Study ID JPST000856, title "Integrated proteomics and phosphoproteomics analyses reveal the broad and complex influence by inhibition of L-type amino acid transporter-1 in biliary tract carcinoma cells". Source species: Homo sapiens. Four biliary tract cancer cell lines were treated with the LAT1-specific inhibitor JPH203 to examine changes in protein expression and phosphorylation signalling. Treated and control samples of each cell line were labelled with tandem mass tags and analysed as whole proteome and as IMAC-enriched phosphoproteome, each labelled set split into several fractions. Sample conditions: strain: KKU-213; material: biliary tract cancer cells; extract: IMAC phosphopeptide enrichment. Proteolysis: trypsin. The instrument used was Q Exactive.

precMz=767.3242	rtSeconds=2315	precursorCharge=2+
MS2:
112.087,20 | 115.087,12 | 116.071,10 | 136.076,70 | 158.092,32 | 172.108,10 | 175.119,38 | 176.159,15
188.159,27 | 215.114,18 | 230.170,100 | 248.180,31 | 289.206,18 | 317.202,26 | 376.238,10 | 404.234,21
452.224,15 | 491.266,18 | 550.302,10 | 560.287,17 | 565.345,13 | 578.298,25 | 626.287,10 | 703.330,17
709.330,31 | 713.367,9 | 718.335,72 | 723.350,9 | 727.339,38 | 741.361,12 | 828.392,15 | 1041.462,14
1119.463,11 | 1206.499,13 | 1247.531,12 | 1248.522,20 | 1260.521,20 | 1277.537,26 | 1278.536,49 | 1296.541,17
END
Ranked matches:
  (+229.16)-SSSSYSSS(+79.97)GYGR: 0.55
  (+229.16)-SSSSYS(+79.97)SSGYGR: 0.30
  (+229.16)-SSSSYSS(+79.97)SGYGR: 0.15
The doubt is over which residue is modified.
Measured neutral mass: 1532.634 Da
Annotation for the leading candidate: 175.119 y1, 452.224 y4, 317.202 b1, 404.234 b2, 491.266 b3, 578.298 b4, 741.361 b5, 828.392 b6, 158.092 y1-NH3, 215.114 y2-NH3, 1119.463 y11-H3PO4, 560.287 b4-H2O, 723.350 b5-H2O, 1041.462 b9-H3PO4, 289.206 a1, 376.238 a2, 550.302 a4, 713.367 a5, 718.335 parent-H3PO4++, 112.087 Imm-R-NH3, 136.076 Imm-Y, 230.170 intact tag